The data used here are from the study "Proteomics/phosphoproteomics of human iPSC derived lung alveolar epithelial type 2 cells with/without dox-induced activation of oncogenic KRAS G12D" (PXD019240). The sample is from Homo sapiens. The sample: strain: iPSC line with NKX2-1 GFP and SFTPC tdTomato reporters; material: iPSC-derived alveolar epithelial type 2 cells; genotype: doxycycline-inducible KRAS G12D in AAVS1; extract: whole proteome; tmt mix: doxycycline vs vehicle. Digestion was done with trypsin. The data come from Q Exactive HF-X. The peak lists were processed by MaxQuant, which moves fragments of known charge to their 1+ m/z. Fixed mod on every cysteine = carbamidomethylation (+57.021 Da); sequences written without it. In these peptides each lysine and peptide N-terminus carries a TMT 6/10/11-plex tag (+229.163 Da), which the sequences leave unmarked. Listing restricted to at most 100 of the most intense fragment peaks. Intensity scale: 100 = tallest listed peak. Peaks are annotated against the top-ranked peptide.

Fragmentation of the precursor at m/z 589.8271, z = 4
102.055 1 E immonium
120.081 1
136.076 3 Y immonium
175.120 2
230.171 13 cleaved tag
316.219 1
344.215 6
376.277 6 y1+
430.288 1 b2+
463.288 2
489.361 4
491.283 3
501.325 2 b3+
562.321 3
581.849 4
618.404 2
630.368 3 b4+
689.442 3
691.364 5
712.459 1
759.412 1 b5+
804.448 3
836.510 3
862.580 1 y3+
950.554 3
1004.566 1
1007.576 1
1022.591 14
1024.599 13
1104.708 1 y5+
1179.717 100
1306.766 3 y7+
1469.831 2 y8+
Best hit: SIAEEQYSDLEKEK
Estimated confidence: 90%
Competing matches: -
Modified residues: only the fixed ones | Chemical formula: C95[13C]12H173N20[15N]3O35 | Error: +0.6 ppm | Matched intensity: 17% | Bond coverage: 9 of 13 | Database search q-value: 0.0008 | Protein: Rho-associated protein kinase 2 (ROCK2, O75116) | Residues: 930-943 | Organism: Homo sapiens | Order taken from the database: S1-I2, S8-D9, L10-E11, K12-E13